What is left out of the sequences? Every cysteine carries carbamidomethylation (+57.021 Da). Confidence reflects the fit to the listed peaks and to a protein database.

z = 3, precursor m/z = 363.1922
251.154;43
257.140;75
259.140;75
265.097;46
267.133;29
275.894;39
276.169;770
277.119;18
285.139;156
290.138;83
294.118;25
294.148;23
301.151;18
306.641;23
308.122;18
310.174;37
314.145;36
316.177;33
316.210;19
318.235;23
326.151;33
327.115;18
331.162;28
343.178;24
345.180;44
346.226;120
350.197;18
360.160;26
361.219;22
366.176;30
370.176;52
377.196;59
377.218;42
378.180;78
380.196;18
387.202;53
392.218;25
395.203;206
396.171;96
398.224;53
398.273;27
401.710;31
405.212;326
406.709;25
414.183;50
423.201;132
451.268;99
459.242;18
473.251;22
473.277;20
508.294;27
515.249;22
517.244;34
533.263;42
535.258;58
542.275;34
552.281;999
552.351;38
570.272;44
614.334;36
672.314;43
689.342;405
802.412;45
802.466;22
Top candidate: IGDLHFETR
Match confidence: very high
Formula: C48H74N14O15; Error: +8.2 ppm; Backbone bonds with an ion: 4 of 8; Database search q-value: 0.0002; Residues the ladder does not order: I1-L4, T8-R9
What each peak is:
- 251.15: int LH
- 259.14: y2-NH3
- 276.17: y2
- 277.12: int FE
- 387.20: y3-H2O
- 396.17: int HFE-H2O
- 398.22: int LHF
- 405.21: y3
- 414.18: int HFE
- 423.20: int GDLH
- 535.26: y4-NH3
- 552.28: y4
- 672.31: y5-NH3
- 689.34: y5

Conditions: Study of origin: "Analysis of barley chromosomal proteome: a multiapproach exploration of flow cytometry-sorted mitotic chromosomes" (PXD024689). The origin of the sample is Hordeum vulgare. The study characterises the proteome of barley mitotic metaphase chromosomes purified by flow cytometric sorting, testing several nuclease-assisted protein extraction and peptide fractionation protocols. Enrichment of chromosomal proteins was assessed against the original root-tip homogenate and the chromosome-depleted fraction. Recorded for this sample: strain: Morex. Proteins were cut into peptides with trypsin. MS used: maXis.